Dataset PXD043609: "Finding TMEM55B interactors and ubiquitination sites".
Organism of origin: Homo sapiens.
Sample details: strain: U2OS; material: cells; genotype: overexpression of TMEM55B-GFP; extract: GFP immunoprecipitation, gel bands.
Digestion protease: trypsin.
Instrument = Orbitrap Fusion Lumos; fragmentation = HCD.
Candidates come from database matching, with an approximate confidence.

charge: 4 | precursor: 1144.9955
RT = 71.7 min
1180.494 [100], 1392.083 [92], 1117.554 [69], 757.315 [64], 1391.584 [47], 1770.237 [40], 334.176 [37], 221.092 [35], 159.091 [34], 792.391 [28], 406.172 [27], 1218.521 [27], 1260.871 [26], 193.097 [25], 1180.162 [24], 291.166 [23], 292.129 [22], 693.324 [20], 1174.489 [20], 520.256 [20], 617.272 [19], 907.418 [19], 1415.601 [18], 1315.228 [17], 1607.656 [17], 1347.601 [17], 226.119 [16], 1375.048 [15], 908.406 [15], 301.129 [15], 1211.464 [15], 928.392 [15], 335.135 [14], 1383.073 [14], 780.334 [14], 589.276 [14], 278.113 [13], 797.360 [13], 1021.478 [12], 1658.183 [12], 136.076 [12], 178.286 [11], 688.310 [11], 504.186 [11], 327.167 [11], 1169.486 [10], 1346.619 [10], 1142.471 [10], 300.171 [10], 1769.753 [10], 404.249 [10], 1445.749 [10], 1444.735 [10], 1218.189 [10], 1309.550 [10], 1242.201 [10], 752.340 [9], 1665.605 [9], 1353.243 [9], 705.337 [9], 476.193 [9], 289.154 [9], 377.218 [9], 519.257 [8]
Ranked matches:
1. GYIWNYGAIPQ(+0.98)TWEDPGHNDKHTGC(+57.02)C(+57.02)GDNDPIDVC(+57.02)EIGSK, 0.20
2. GYIWNYGAIPQTWEDPGHNDKHTGC(+57.02)C(+57.02)GDNDPIDVC(+57.02)EIGSK picked at isotope +1, 0.20
3. GYIWNYGAIPQTWEDPGHN(+0.98)DKHTGC(+57.02)C(+57.02)GDNDPIDVC(+57.02)EIGSK, 0.20
4. GYIWNYGAIPQTWEDPGHNDKHTGC(+57.02)C(+57.02)GDN(+0.98)DPIDVC(+57.02)EIGSK, 0.15
Explained peaks (first sequence):
immonium Y 136.08
immonium W 159.09
a2 193.10
b2 221.09
int NY 278.11
y3 291.17
int YGA 292.13
int IW 300.17
int WN 301.13
b3 334.18
int NYG 335.14
y4 404.25
int NYGA 406.17
b4 520.26
b5-NH3 617.27
y6 693.32
b6-NH3 780.33
y7 792.39
b6 797.36
y8 907.42
b9-NH3 1021.48
y10 1117.55
y31³⁺ 1180.49
y32³⁺ 1218.19
y32³⁺ M+1 1218.52
y34³⁺ 1260.87
y35³⁺ 1315.23
y12 1346.62
y36³⁺ 1353.24
y25-NH3²⁺ 1383.07
y25²⁺ 1391.58
y25²⁺ M+1 1392.08
b28-NH3²⁺ 1607.66
y31²⁺ 1770.24